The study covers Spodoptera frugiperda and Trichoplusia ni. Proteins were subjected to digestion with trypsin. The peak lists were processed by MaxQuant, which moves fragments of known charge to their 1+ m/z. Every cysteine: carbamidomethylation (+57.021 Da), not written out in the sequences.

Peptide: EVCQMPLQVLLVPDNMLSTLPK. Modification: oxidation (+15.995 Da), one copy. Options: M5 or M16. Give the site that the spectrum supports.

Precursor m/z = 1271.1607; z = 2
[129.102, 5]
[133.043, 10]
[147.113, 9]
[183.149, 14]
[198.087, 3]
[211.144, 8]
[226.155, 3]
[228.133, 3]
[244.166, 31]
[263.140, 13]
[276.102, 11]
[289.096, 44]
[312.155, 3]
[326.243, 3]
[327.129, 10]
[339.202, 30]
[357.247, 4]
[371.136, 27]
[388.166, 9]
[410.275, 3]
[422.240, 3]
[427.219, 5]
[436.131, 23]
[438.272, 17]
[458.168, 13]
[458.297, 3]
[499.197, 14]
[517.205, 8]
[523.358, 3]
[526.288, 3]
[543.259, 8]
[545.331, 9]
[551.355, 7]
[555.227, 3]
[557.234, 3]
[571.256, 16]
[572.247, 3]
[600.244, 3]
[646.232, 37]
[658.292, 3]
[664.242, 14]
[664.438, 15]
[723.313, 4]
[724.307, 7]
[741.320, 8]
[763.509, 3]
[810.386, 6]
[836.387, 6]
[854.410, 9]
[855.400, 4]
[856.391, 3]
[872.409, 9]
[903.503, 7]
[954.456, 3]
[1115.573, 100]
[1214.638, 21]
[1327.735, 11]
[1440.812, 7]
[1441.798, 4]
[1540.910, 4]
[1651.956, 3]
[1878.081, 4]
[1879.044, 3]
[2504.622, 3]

The site that agrees with b5 at 664.242, y10 at 1115.573 and y11 at 1214.638 is M5 and not M16. Site = M5; peptide = EVCQM[Oxidation]PLQVLLVPDNMLSTLPK.

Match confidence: very strong, 99%
Assigned peaks: y1-H2O (129.102), imm(C(cam)) (133.043), y1 (147.113), int PL-CO (183.149), int PL (211.144), y2-H2O (226.155), int QV (228.133), y2 (244.166), int QM[Oxidation] (276.102), int CQ (289.096), int VPD (312.155), int VLL (326.243), int PDN (327.129), int PLQ (339.202), y3 (357.247), b3-H2O (371.136), int VCQ (388.166), int CQM[Oxidation] (436.131), int PLQV (438.272), int PDNM (458.168), y4 (458.297), b4-H2O (499.197), b4 (517.205), y5 (545.331), int PLQVL (551.355), int PDNML (571.256), b5-CH4SO (600.244), b5-H2O (646.232), b5 (664.242), int PLQVLL (664.438), y8 (903.503), y10 (1115.573), y11 (1214.638), y12 (1327.735), y13 (1440.812), y17 (1878.081)